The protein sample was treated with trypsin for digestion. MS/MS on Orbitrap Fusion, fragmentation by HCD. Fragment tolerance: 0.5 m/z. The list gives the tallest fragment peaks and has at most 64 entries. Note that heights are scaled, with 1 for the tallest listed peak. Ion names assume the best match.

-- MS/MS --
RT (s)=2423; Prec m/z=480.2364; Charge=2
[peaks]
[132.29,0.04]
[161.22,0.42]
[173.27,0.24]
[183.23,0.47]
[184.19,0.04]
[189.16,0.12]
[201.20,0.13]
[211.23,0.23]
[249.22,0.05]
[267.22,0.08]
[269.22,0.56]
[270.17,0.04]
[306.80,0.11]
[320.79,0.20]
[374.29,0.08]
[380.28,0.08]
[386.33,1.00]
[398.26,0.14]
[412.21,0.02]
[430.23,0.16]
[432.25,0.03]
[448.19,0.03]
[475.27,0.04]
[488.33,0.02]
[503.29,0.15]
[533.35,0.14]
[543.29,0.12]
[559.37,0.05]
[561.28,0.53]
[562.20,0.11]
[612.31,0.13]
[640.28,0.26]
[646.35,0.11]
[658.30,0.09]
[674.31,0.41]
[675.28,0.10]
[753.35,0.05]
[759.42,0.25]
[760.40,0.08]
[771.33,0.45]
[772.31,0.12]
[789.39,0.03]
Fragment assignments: 132.29 -> y1; 269.22 -> y2; 398.26 -> y3; 561.28 -> y4; 674.31 -> y5; 771.33 -> y6; 386.33 -> y6²⁺; 189.16 -> b2; 380.28 -> y3-H2O; 543.29 -> y4-H2O; 753.35 -> y6-H2O; 161.22 -> a2; 675.28 -> y5 13C; 772.31 -> y6 13C
Peptide matches:
1. GMPLYEHI - 0.99
Modifications: none
Formula: C44H66N10O12S
Precursor error: +0.0 ppm
Bond coverage: 6 of 7
Specificity: one end was not made by the enzyme